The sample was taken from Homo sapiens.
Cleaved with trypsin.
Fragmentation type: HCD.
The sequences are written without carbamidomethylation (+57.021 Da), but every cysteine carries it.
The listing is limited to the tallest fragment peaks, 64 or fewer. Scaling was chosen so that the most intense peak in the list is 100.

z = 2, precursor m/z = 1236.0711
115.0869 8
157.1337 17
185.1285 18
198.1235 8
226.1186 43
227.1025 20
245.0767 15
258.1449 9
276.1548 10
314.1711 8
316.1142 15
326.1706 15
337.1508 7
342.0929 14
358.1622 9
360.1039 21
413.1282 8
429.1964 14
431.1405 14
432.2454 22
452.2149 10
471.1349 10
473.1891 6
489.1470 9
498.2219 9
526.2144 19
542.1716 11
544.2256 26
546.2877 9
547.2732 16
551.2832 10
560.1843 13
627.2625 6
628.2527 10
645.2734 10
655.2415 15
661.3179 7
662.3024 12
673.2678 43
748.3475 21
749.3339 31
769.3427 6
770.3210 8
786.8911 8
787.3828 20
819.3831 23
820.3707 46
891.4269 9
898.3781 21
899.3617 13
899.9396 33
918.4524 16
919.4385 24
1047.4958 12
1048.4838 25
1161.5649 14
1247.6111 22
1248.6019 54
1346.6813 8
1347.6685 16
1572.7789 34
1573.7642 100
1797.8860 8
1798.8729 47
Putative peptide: ALEDDEPQPEVSLEVASDN(deam)GVEK (prob. 99%)
Modified residues: deamidation on N19
Formula: C103H163N25O45
Calculated mass: 2470.1235 Da
Precursor mass error: +1.7 ppm
Intensity explained: 73%
Stretches of unproven order: A1-L2, P9-E10, G20-V21, E22-K23
Peak identities:
157.1337: a2
185.1285: b2
198.1235: PQ-CO internal
226.1186: PQ internal
227.1025: EP internal
245.0767: ED internal
258.1449: y2-H2O
276.1548: y2
314.1711: b3
326.1706: PEV internal
342.0929: EDD-H2O internal
358.1622: LED internal
360.1039: EDD internal
429.1964: b4
432.2454: y4
452.2149: EPQP internal
473.1891: LEDD internal
489.1470: EDDE internal
526.2144: b5-H2O
544.2256: b5
547.2732: y5
551.2832: PQPEV internal
645.2734: y6-NH3
662.3024: y6
673.2678: b6
749.3339: y7
770.3210: b7
787.3828: y15 2+
820.3707: y8
891.4269: y17-NH3 2+
898.3781: b8
899.9396: y17 2+
919.4385: y9
1048.4838: y10
1161.5649: y11
1248.6019: y12
1347.6685: y13
1573.7642: y15
1798.8729: y17